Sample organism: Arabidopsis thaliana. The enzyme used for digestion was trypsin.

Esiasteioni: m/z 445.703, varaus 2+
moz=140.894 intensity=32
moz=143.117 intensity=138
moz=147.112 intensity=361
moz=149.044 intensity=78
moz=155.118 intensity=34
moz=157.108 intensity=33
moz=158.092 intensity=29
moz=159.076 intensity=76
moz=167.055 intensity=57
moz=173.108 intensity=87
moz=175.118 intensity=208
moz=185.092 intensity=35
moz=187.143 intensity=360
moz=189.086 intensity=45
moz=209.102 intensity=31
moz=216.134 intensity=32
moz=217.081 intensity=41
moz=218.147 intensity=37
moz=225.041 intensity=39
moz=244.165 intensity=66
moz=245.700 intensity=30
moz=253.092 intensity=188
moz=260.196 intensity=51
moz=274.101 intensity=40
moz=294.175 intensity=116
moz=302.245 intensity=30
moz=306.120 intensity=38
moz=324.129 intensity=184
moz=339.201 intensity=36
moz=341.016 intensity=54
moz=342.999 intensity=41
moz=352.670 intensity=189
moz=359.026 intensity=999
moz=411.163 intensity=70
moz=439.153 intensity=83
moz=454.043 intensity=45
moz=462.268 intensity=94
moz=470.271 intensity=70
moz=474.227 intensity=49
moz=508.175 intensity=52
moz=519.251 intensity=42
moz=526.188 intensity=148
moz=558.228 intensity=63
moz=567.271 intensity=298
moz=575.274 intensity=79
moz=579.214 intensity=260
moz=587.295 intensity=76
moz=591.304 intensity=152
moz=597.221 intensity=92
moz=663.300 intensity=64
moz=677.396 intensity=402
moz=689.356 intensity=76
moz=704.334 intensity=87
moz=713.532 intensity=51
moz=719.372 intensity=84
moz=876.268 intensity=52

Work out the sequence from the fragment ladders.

Precursor record: m/z 445.703 | charge 2+ | neutral mass 889.391 Da.

For the y series, read from the C-terminus and start from water plus a proton (19.018):
y1 147.112: +128.094 = K
y2 294.175: +147.063 = F
y 567.271: +273.096 = a gap that fits S + W (order open)
y 704.334: +137.063 = H
Remainder from the last y ion to MH+: 186.06 = a gap that fits W, or A + D, or E + G (order open)

Start at 1.007 (a proton) and follow the b series from the N-terminus:
b 324.129: +323.122 = a gap that fits H + W (order open)
b 439.153: +115.024 = D
b 526.188: +87.035 = S
b 597.221: +71.033 = A
Step from the final b ion to the whole peptide (MH+ - H2O): 275.17 = a gap that fits F + K (order open)

Reading, N- to C-terminus: [186.06 Da]HDSAFK (unresolved stretches are given as masses).

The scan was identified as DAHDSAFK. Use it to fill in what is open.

- DA: calculated 186.064, observed 186.06
Peptide mass: 889.393 Da (calculated).

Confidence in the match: high, 99%
Identified fragments: y1 at 147.11 | a2 at 159.08 | internal-DSA at 274.10 | y2 at 294.18 | b3-H2O at 306.12 | b3 at 324.13 | y6++ at 352.67 | a4 at 411.16 | b4 at 439.15 | b5-H2O at 508.18 | b5 at 526.19 | y5 at 567.27 | b6-H2O at 579.21 | b6 at 597.22 | y6 at 704.33